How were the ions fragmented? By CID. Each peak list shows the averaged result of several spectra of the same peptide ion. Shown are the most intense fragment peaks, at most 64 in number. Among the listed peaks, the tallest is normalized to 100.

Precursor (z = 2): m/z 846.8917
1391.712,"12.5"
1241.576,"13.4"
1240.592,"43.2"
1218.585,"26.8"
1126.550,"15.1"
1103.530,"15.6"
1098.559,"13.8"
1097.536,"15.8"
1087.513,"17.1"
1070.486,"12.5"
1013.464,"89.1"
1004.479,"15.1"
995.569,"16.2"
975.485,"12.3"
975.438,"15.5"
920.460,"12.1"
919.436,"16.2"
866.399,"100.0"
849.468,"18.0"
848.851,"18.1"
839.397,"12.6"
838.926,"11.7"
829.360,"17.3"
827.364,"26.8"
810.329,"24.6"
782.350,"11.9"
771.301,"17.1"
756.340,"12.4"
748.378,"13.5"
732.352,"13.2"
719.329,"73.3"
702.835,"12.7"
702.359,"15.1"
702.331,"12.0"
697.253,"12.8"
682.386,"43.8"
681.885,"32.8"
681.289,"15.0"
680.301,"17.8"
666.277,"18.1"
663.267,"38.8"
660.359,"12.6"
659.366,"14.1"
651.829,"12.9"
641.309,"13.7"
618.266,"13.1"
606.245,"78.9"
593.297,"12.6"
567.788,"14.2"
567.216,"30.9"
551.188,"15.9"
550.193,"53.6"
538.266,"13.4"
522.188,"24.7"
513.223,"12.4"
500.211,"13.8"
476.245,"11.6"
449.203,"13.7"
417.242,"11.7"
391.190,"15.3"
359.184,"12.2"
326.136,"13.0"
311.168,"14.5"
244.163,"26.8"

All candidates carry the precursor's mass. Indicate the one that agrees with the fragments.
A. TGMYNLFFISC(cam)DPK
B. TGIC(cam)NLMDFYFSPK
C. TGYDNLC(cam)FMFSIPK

Answer: A
b and y ions matched to peaks: 13 for A, 2 for B and 2 for C.

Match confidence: secure, 99%
Labelled peaks:
mz,ion
244.163,y(2)
359.184,y(3)
391.190,int YNL
538.266,int YNLF
550.193,b(5)-NH3
551.188,b(5)-NH3 iso1
567.216,b(5)
606.245,y(5)
663.267,b(6)-NH3
680.301,b(6)
702.331,y(11)^2
702.835,y(11)^2 iso1
719.329,y(6)
810.329,b(7)-NH3
827.364,b(7)
866.399,y(7)
1013.464,y(8)
1070.486,b(9)-NH3
1087.513,b(9)
1126.550,y(9)
1240.592,y(10)
1241.576,y(10) iso1